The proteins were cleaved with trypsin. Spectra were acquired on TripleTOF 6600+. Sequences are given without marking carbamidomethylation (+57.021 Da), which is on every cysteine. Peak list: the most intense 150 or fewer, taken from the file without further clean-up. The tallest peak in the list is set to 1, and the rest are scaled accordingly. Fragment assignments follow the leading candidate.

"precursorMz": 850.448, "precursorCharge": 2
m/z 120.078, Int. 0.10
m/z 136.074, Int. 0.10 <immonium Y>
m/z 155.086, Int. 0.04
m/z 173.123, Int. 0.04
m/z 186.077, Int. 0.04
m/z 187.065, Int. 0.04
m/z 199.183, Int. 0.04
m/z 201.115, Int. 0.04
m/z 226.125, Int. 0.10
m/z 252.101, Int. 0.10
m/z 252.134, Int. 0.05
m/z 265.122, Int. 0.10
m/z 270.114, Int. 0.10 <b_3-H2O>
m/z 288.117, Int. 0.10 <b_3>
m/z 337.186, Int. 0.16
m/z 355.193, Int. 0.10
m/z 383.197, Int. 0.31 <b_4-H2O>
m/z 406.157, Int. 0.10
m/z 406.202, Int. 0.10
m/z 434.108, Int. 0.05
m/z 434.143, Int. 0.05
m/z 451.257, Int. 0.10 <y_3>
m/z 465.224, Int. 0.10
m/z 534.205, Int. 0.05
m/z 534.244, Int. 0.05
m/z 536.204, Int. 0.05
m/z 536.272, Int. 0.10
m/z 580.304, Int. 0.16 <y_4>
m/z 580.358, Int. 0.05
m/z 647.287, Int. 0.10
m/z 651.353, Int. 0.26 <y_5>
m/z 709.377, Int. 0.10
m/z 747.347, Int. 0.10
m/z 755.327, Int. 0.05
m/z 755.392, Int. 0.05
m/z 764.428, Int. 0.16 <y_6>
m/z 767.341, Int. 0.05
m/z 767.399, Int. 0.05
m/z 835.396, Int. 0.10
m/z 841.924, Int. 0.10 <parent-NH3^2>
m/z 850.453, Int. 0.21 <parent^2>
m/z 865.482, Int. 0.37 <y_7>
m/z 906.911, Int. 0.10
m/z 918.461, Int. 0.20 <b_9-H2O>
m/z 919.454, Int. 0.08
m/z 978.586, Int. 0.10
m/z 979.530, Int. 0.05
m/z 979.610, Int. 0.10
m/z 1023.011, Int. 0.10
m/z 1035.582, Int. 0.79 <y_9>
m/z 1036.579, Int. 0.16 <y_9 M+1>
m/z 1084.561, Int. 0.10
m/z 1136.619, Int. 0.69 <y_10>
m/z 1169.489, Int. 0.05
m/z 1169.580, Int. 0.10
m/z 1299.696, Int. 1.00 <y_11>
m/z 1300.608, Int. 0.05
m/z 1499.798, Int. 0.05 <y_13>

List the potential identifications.
  EASIYTGITLAEYLR	99%

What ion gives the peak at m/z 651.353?
At m/z 651.353 the ion is y_5, which denotes the last 5 residues (AEYLR), charge 1+.

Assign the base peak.
Peak m/z 1299.696 -> y_11: the last 11 residues (YTGITLAEYLR), charge 1+.